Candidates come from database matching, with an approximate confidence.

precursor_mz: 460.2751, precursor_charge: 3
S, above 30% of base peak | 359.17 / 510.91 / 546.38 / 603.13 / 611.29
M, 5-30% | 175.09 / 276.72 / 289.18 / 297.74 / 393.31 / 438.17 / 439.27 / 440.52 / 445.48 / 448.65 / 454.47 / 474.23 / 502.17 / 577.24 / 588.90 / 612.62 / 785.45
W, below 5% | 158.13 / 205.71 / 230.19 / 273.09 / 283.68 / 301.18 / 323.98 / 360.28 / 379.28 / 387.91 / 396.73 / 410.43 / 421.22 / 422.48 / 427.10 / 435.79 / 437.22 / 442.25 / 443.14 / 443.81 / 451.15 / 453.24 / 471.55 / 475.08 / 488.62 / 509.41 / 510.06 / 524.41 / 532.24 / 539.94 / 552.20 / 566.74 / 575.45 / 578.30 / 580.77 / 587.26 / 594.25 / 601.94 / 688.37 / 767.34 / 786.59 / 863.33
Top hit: [+229.1629]-AHRPTLDALR, probability 99%
Modifications: a TMT 6/10/11-plex tag on the N-terminus
Intensity explained: 61%
Cleavages seen: 9 of 9
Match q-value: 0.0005
Protein match: Spectrin beta chain (Sptbn2, Q68FG2)
Residues: 798-807
Peak identities: 175.09 is y1, 359.17 is y3, 474.23 is y4, 587.26 is y5, 688.37 is y6, 785.45 is y7, 393.31 is y7^2, 539.94 is y9^2, 301.18 is b1, 438.17 is b2, 594.25 is b3, 297.74 is b3^2, 510.91 is b7^2, 546.38 is b8^2, 603.13 is b9^2, 158.13 is y1-NH3, 454.47 is precursor-H2O^3, 360.28 is y3 iso1, 786.59 is y7 iso1

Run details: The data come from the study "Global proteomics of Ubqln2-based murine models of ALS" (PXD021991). Organisms in this study: Homo sapiens and Mus musculus. The sample: material: hippocampus; tmt channels: Ubqln2 knockout and wild type littermates mixed; method: TMT10-plex SPS-MS3, Orbitrap Fusion; fraction: 4. Digestion protease: trypsin. MS2 fragmentation method: CID. Low-resolution MS/MS; allow 0.5 m/z on fragment masses.